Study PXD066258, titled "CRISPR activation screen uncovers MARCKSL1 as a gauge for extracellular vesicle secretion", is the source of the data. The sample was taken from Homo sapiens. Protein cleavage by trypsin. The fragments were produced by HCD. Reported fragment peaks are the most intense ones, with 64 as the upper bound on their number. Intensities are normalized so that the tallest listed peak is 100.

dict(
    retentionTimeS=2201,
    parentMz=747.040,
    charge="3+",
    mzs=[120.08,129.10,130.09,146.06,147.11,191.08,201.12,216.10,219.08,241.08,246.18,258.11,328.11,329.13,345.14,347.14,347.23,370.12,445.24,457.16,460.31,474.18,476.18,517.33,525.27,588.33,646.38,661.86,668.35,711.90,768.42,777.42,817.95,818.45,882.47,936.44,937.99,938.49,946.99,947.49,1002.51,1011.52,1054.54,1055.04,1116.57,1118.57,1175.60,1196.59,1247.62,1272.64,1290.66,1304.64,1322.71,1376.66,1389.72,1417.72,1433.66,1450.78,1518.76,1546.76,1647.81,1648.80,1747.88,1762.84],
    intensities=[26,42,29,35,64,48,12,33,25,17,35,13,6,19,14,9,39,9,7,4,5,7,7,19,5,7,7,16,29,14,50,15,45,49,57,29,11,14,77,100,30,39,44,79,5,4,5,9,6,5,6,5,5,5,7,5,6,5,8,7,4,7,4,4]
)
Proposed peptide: MSQEEVNVFRLEMEGITVK - confident, 99%
Modified residues: none; Molecular formula: C96H159N25O32S2; Matched intensity: 78%; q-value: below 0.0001; Organism: Homo sapiens; Precursor neutral mass: 2238.098 Da; Order taken from the database: N7-V8, R10-E12
Fragment matches:
- 120.08: immonium F
- 129.10: y1-H2O
- 130.09: y1-NH3
- 147.11: y1
- 191.08: a2
- 201.12: internal TV
- 216.10: internal SQ
- 219.08: b2
- 246.18: y2
- 258.11: internal QE
- 329.13: b3-H2O
- 345.14: internal SQE
- 347.14: b3
- 347.23: y3
- 460.31: y4
- 474.18: internal SQEE
- 476.18: b4
- 517.33: y5
- 588.33: y10++
- 646.38: y6
- 661.86: y11++
- 768.42: y13++
- 777.42: y7
- 817.95: y14++
- 818.45: y14++ M+1
- 882.47: y15++
- 937.99: y16-H2O++
- 938.49: y16-H2O++ M+1
- 946.99: y16++
- 947.49: y16++ M+1
- 1002.51: y9-NH3
- 1054.54: y18++
- 1055.04: y18++ M+1
- 1322.71: y11